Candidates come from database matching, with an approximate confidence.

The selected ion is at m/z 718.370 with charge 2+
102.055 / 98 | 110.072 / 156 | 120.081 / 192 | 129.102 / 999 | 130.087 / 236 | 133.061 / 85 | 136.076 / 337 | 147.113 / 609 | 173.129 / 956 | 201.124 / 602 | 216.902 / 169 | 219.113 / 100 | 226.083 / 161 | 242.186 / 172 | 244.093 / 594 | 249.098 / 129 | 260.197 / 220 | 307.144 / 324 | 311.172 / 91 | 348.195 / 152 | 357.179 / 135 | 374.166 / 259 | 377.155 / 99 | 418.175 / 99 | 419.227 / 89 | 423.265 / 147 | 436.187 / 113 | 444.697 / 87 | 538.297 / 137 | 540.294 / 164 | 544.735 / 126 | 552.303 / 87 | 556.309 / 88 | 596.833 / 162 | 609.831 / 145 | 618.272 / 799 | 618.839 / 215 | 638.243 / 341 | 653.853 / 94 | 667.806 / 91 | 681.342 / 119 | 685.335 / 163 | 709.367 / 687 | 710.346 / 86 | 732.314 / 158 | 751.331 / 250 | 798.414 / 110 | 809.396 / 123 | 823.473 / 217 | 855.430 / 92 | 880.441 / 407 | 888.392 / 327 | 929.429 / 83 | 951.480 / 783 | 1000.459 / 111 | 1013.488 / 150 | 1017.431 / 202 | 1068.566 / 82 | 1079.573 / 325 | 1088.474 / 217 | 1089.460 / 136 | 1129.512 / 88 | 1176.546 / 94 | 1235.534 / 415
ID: ENLKAAQEEYIK
Reliability: 90%
Modifications: none | Formula: C63H102N16O22 | Monoisotopic mass: 1434.7355 Da | Bonds covered: 11 of 11 | Residues the ladder does not order: none
What each peak is:
102.06  a1
129.10  y1-H2O
130.09  y1-NH3
136.08  immonium Y
147.11  y1
226.08  b2-H2O
242.19  y2-H2O
244.09  b2
260.20  y2
357.18  b3
423.27  y3
538.30  b5-H2O
540.29  y9(2+)
552.30  y4
556.31  b5
596.83  y10(2+)
653.85  y11(2+)
681.34  y5
709.37  parent-H2O(2+)
809.40  y6
880.44  y7
951.48  y8
1013.49  b9
1079.57  y9
1176.55  b10

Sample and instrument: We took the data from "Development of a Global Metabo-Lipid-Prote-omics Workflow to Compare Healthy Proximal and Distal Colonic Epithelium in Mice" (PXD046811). The biological source of the sample is Mus musculus. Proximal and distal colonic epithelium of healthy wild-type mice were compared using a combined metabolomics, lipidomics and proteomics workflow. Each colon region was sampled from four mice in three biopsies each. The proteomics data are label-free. Recorded for this sample: genotype: wild type; health: healthy. Proteins were digested with trypsin. Recorded with HCD fragmentation (instrument: Q Exactive HF-X).